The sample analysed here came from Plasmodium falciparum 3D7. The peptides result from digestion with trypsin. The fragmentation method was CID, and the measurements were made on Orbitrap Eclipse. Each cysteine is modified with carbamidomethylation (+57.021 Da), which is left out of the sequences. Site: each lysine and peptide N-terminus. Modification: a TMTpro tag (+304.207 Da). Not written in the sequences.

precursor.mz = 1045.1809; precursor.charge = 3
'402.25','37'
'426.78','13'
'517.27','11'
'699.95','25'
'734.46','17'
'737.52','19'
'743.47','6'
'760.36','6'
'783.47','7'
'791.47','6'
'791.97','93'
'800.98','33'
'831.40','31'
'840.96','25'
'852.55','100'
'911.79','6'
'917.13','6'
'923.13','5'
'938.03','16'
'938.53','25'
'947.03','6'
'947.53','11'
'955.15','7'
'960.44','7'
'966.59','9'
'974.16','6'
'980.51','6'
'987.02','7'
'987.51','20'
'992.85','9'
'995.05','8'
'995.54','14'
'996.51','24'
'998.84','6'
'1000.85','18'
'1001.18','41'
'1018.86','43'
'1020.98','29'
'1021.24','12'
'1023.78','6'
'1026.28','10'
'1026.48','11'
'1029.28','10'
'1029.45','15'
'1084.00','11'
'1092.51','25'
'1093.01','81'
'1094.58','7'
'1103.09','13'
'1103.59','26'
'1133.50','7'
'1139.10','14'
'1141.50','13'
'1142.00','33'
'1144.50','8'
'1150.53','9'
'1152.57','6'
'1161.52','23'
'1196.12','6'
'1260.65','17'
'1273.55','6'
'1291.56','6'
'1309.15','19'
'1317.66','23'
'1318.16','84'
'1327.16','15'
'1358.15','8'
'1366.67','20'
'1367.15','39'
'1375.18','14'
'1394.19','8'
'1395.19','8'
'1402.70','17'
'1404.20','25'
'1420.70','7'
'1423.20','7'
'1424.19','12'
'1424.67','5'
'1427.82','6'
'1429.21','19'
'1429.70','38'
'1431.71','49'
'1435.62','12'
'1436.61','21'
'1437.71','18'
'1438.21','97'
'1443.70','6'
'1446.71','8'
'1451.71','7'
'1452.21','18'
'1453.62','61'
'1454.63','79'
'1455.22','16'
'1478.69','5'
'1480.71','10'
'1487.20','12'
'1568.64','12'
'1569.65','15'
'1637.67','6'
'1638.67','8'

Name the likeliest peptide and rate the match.
KDNKS(ph)DYENSEANEDNIR
Match confidence: very strong

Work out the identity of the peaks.
402.25  y3
426.78  b2++
517.27  y4
699.95  b4++
734.46  b5-H3PO4++
737.52  b1
760.36  y6
791.97  b6-H3PO4++
831.40  y7
840.96  b6++
852.55  b2
938.03  b8-H3PO4++
938.53  b8-H3PO4++ isotope
960.44  y8
966.59  b3
987.02  b8++
995.05  b9-H3PO4++
995.54  b9-H3PO4++ isotope
1029.45  y9-H2O
1092.51  y16-H3PO4++
1103.09  b11-H3PO4++
1103.59  b11-H3PO4++ isotope
1141.50  y16++
1142.00  y16++ isotope
1144.50  y10-NH3
1161.52  y10
1273.55  y11-NH3
1309.15  b14++
1317.66  b15-H3PO4++
1358.15  b15-NH3++
1435.62  y12-H2O
1436.61  y12-NH3
1453.62  y12
1454.63  y12 isotope
1568.64  y13
1569.65  y13 isotope
1637.67  y14-H3PO4
1638.67  y14-H3PO4 isotope

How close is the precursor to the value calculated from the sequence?
+0.8 ppm, based on a calculated m/z of 1045.1800.